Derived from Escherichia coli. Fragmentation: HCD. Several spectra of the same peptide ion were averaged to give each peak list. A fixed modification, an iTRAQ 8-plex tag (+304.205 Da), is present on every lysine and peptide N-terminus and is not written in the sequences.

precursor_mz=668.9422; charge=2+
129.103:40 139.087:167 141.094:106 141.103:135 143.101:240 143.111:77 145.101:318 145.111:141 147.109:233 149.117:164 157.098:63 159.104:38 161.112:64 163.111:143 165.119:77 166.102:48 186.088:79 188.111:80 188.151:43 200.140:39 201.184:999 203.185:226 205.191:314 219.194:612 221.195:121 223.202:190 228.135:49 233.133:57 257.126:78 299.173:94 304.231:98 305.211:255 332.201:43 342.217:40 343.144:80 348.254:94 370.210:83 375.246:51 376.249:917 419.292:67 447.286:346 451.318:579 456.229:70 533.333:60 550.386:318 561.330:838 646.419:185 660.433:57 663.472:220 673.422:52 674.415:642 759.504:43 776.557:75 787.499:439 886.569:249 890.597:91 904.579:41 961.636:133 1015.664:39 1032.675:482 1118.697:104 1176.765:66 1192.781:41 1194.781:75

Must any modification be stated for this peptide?
Modifications to report: none.

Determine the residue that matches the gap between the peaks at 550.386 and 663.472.
Measured gap 113.086 versus residue mass 113.084: a match to leucine or isoleucine (L/I).

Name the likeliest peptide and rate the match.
{"AANIIVK": "confident"}

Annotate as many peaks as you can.
internal-AN = 186.09, internal-NI-CO = 200.14, internal-NI = 228.14, internal-ANI = 299.17, cleaved tag = 305.21, a1 = 348.25, b1 = 376.25, a2 = 419.29, b2 = 447.29, y1 = 451.32, a3 = 533.33, y2 = 550.39, b3 = 561.33, a4 = 646.42, p-NH3 2+ = 660.43, y3 = 663.47, b4 = 674.42, a5 = 759.50, y4 = 776.56, b5 = 787.50, b6 = 886.57, y5 = 890.60, y6 = 961.64

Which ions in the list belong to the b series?
b1, b2, b3, b4, b5 and b6.

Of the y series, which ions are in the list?
y1, y2, y3, y4, y5 and y6.

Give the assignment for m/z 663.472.
At m/z 663.472: y3, corresponding to the last 3 residues (IVK), charge 1+.